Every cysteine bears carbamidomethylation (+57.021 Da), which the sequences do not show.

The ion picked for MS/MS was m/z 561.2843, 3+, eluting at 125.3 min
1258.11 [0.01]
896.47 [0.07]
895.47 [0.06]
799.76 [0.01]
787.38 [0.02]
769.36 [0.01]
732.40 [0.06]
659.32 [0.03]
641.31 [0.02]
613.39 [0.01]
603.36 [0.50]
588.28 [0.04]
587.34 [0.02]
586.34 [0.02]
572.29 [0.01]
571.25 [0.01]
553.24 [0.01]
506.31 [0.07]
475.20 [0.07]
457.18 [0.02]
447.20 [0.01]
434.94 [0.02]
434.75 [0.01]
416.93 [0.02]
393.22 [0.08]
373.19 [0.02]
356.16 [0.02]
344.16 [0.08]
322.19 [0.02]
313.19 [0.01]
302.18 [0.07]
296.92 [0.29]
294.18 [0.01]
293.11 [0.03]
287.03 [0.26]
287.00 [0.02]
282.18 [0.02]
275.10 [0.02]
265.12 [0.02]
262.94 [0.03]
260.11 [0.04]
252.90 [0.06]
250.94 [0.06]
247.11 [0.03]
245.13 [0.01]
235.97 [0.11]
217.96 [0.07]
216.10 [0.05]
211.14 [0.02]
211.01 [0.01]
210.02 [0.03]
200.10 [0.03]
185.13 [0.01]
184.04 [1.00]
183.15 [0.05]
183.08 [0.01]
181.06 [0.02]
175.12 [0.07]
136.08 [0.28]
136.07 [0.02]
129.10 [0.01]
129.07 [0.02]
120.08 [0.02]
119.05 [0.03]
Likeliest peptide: SQQMLAQYEPLAFR (99%)
PTMs: none; Formula: C75H116N20O22S; Theoretical neutral mass: 1680.8294 Da; Explained intensity: 41%; Bonds covered: 12 of 13; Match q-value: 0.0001
What each peak is:
  175.12 y1
  322.19 y2
  393.22 y3
  506.31 y4
  603.36 y5
  302.18 y5++
  732.40 y6
  895.47 y7
  216.10 b2
  344.16 b3
  475.20 b4
  588.28 b5
  659.32 b6
  787.38 b7
  586.34 y5-NH3
  457.18 b4-H2O
  571.25 b5-NH3
  641.31 b6-H2O
  769.36 b7-H2O
  447.20 a4
  282.18 PLA internal
  313.19 LAQ internal
  373.19 QML internal
  120.08 immonium F
  136.08 immonium Y
  896.47 y7 iso1

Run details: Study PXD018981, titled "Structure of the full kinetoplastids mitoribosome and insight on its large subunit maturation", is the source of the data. Species in the dataset: Leishmania tarentolae and Trypanosoma cruzi cruzi. Enzyme used for proteolysis: trypsin. Recorded on Q Exactive.